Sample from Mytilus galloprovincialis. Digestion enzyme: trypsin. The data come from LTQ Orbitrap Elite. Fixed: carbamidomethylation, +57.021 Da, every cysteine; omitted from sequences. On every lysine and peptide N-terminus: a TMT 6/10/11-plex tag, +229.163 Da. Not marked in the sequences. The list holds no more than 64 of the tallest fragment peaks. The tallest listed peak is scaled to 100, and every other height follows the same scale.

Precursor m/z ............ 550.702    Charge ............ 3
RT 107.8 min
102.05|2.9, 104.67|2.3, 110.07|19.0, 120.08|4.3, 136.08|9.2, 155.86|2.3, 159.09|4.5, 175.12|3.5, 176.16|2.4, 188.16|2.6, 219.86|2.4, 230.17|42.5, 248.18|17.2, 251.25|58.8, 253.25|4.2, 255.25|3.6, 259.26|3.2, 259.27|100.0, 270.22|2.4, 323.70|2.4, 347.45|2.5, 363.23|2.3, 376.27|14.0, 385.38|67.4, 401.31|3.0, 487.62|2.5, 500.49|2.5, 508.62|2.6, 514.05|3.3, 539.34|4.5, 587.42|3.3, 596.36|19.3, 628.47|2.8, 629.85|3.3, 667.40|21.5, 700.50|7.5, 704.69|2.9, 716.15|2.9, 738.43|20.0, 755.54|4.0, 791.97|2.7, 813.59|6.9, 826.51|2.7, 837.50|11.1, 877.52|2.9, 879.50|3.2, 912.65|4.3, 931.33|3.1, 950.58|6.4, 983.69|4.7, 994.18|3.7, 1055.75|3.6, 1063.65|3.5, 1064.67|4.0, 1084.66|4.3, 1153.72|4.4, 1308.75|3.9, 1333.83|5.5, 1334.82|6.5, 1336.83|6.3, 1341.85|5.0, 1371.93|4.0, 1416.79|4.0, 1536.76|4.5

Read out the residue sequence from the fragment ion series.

In neutral form, the 3+ precursor at m/z 550.702 has a mass of 1649.084 Da.

We read the y series from the C-terminus, starting from water plus a proton (19.018):
y1 376.27: +357.25 = K(+229.16)
y2 539.34: +163.07 = Y
y3 596.36: +57.02 = G
y4 667.40: +71.04 = A
y5 738.43: +71.03 = A
y6 837.50: +99.07 = V
y7 950.58: +113.08 = L/I
y8 1063.65: +113.07 = L/I
Step from the last y ion to MH+: 586.44 = K(+229.16) with the terminal +229.16

The b series is read from the N-terminus and starts from a proton (1.007):
b1 587.42: +586.41 = K(+229.16) with the terminal +229.16
b2 700.50: +113.08 = L/I
b3 813.59: +113.09 = L/I
b4 912.65: +99.06 = V
b5 983.69: +71.04 = A

The spectrum is assigned to KLLVAAGYK, calculated mass 1649.085 Da. Telling L from I takes more than these masses.

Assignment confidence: very strong, 99%
What each peak is: whole tag at 230.17 | y4+ at 667.40 | y5+ at 738.43 | y3+ at 596.36 | y1+ at 376.27 | y6+ at 837.50 | Imm-Y at 136.08 | b2+ at 700.50 | b3+ at 813.59 | y7+ at 950.58 | b5+ at 983.69 | y2+ at 539.34 | b4+ at 912.65 | y8+ at 1063.65 | b1+ at 587.42